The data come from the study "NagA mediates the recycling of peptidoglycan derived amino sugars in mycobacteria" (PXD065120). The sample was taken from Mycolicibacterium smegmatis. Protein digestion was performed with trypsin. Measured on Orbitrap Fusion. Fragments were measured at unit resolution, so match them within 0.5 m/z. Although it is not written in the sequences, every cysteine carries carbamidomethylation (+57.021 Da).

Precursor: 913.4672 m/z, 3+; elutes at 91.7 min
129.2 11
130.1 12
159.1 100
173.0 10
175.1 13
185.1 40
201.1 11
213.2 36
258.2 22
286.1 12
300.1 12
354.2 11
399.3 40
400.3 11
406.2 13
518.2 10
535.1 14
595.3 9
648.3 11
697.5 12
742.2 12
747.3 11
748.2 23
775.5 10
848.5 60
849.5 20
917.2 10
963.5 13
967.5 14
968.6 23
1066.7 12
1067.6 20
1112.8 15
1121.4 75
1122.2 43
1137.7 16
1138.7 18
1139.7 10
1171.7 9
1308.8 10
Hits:
1. VIWVPGNHELWTTNKDPMQIFGR (0.90)
Elemental formula: C126H188N34O33S | Monoisotopic mass: 2737.3799 Da | Cleavages seen: 7 of 22 | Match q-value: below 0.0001 | Protein: Metallophosphoesterase (MSMEI_2584, I7G0F5) | Location: 70-92 | Organism: Mycolicibacterium smegmatis | Precursor neutral mass: 2737.380 Da
Ions assigned: 175.1 -> y1, 848.5 -> y7, 963.5 -> y8, 1121.4 -> y19 2+, 213.2 -> b2, 399.3 -> b3, 595.3 -> b5, 1171.7 -> b20-H2O 2+, 185.1 -> a2, 159.1 -> immonium W, 400.3 -> b3 M+1, 849.5 -> y7 M+1